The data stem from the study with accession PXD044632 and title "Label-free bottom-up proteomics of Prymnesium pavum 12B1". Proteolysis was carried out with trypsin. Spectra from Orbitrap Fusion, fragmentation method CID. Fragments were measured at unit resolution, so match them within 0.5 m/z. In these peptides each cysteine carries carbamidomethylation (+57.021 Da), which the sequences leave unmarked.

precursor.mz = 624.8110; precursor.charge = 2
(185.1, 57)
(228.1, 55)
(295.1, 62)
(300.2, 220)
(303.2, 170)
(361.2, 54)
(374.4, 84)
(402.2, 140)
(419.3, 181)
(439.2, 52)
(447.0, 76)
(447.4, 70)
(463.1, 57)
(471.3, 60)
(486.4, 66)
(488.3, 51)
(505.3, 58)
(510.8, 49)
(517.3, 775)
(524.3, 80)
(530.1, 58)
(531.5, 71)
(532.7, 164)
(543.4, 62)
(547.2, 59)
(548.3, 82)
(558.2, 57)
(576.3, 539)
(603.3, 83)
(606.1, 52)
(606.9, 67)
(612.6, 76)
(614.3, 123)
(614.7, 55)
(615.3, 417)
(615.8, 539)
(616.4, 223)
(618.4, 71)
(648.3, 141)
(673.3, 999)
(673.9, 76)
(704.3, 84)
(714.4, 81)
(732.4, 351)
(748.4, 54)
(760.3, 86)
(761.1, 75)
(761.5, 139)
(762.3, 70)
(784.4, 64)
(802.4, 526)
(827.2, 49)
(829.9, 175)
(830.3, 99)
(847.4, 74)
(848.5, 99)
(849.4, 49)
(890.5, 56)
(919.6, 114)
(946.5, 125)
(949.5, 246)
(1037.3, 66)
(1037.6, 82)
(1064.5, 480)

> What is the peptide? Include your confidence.
LADFEGVDVQR
Confidence: high, 99%

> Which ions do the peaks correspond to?
ion	m/z
y6+	673.3
y4+	517.3
b5+	576.3
precursor-H2O++	615.8
y7+	802.4
y9+	1064.5
b7+	732.4
y8+	949.5
b3+	300.2
a4+	419.3
y2+	303.2
y9++	532.7
y3+	402.2
b9+	946.5
a5+	548.3
b7-H2O+	714.4
b8+	847.4
y7-H2O+	784.4
b5-H2O+	558.2
b2+	185.1

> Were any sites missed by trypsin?
No, none.